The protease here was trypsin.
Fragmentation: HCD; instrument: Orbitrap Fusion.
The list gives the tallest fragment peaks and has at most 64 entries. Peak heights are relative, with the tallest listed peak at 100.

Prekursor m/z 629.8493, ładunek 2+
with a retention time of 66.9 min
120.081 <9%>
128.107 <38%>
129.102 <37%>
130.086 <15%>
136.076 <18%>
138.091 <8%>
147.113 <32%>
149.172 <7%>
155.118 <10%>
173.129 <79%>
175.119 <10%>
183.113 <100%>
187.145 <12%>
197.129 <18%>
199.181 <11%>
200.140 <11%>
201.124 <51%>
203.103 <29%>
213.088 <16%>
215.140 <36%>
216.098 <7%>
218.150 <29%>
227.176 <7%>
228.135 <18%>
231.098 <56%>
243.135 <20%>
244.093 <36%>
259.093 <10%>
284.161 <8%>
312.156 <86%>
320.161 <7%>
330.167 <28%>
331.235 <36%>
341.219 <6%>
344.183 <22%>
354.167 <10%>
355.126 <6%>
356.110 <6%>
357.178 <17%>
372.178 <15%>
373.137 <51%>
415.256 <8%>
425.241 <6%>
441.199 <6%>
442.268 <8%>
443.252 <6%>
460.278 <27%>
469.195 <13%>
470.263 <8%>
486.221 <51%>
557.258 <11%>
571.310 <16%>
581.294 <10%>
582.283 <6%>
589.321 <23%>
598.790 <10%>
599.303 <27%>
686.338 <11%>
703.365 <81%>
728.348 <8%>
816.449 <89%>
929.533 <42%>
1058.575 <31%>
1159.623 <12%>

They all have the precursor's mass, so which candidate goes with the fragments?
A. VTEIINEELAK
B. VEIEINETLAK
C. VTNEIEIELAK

A.

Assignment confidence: 99%
Peak identities:
ion	m/z
y1-H2O	129.102
y1-NH3	130.086
y1	147.113
a2	173.129
b2-H2O	183.113
internal-II-CO	199.181
y2-H2O	200.140
b2	201.124
internal-TE-CO	203.103
internal-TE-H2O	213.088
internal-EI-CO	215.140
internal-NE-CO	216.098
y2	218.150
internal-II	227.176
internal-IN	228.135
internal-TE	231.098
internal-EI	243.135
internal-NE	244.093
internal-EE	259.093
b3-H2O	312.156
b3	330.167
y3	331.235
internal-IIN	341.219
internal-TEI	344.183
internal-EEL-H2O	354.167
internal-NEE-H2O	355.126
internal-INE	357.178
internal-EEL	372.178
internal-NEE	373.137
a4	415.256
b4-H2O	425.241
y4-H2O	442.268
b4	443.252
y4	460.278
internal-EIIN	470.263
internal-INEE	486.221
y5-H2O	571.310
y5	589.321
y6-NH3	686.338
y6	703.365
y7	816.449
y8	929.533
y9	1058.575
y10	1159.623